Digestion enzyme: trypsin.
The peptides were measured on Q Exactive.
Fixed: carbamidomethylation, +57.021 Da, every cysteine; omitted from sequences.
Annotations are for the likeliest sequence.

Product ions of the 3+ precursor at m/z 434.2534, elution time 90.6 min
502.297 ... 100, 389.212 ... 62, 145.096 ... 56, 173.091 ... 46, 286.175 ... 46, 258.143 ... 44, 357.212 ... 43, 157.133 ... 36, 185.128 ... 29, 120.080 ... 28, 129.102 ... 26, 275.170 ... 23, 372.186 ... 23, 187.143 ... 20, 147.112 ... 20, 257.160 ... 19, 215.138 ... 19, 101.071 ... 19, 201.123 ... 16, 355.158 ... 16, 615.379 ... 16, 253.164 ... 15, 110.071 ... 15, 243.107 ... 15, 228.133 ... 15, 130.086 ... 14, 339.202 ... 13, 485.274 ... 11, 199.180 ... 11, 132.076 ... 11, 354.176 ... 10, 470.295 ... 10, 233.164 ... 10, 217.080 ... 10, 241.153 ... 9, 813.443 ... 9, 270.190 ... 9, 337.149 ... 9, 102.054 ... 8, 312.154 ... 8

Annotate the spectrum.
mz,ion
147.112,y1
275.170,y2
389.212,y3
502.297,y4
615.379,y5
173.091,b2
286.175,b3
357.212,b4
470.295,b5
129.102,y1-H2O
130.086,y1-NH3
257.160,y2-H2O
258.143,y2-NH3
372.186,y3-NH3
485.274,y4-NH3
813.443,y7-H2O
339.202,b4-H2O
145.096,a2
157.133,internal AI-CO
185.128,internal AI
187.143,internal TI-CO
215.138,internal TI
217.080,internal DT
228.133,internal IN
243.107,internal NQ
101.071,imm(Q)

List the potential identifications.
- TAIAIDTIINQK (99%)